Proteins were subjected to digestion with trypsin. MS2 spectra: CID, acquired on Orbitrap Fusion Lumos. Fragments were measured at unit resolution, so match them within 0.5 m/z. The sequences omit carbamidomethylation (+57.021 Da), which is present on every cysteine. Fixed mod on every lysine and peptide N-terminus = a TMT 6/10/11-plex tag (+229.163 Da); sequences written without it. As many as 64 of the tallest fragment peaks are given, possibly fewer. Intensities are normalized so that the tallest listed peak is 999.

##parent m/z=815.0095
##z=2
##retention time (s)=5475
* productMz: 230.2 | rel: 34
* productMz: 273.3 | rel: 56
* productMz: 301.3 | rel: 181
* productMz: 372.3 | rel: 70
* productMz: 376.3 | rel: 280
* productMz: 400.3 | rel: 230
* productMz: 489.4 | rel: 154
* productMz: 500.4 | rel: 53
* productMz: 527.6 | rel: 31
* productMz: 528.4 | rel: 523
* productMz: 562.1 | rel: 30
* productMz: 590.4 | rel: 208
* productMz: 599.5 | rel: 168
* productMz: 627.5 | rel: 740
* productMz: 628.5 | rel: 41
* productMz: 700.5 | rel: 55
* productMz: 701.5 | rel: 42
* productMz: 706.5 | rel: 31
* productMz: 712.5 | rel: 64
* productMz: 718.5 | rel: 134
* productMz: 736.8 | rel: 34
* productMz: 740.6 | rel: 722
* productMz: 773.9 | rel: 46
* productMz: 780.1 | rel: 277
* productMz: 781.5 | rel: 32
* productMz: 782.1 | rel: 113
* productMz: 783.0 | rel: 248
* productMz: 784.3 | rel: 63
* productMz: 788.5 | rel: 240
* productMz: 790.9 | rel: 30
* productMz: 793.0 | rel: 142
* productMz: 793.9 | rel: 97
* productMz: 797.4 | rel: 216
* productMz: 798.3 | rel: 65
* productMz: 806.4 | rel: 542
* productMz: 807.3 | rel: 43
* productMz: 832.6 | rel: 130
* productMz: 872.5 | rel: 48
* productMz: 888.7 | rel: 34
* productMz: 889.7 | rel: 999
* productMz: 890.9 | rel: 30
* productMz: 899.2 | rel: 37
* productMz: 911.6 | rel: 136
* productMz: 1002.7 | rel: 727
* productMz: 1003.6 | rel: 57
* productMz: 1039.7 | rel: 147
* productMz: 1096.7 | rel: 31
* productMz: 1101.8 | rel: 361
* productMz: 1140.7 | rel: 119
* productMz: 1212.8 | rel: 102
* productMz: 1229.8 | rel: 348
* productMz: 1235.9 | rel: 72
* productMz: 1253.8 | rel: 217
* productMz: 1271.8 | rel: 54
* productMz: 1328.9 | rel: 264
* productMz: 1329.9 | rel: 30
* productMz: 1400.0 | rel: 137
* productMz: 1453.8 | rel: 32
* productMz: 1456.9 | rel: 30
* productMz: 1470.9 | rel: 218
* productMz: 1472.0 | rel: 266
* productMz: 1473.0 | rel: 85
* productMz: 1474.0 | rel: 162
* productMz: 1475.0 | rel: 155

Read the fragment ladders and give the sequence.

The 2+ precursor at m/z 815.0095 corresponds to a neutral mass of 1628.004 Da.

y fragments, read from the C-terminus, starting with one water and one proton (19.018):
y1 376.3: +357.3 = K(+229.16)
y2 489.4: +113.1 = L/I
y3 590.4: +101.0 = T
y4 718.5: +128.1 = Q
y5 832.6: +114.1 = N
y6 889.7: +57.1 = G
y7 1002.7: +113.0 = L/I
y8 1101.8: +99.1 = V
y9 1229.8: +128.0 = Q
y10 1328.9: +99.1 = V
Subtract the last y ion from the whole peptide (MH+): 300.1 = A with the terminal +229.16

b series | from N-terminus | start H+ (1.007):
b1 301.3: +300.3 = A with the terminal +229.16
b2 400.3: +99.0 = V
b3 528.4: +128.1 = Q
b4 627.5: +99.1 = V
b5 740.6: +113.1 = L/I
b7 911.6: +171.0 = a gap that could be G + N
b8 1039.7: +128.1 = Q
b9 1140.7: +101.0 = T
b10 1253.8: +113.1 = L/I
Mass difference, last b ion to MH+ minus H2O: 357.2 = K(+229.16)

The matching peptide is AVQVIGNQTLK; 1628.003 Da is its calculated mass. The ladders do not distinguish L from I.

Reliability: 99%
Interpreted peaks: y1 376.3, y2 489.4, y3 590.4, y4 718.5, y5 832.6, y6 889.7, y7 1002.7, y8 1101.8, y9 1229.8, y10 1328.9, b1 301.3, b2 400.3, b3 528.4, b4 627.5, b5 740.6, b7 911.6, b8 1039.7, b9 1140.7, b10 1253.8, y4-H2O 700.5, y6-NH3 872.5, y9-NH3 1212.8, b10-H2O 1235.9, a1 273.3, a2 372.3, a3 500.4, a4 599.5, a5 712.5, prec-H2O++ 806.4, b4 M+1 628.5, y7 M+1 1003.6, y10 M+1 1329.9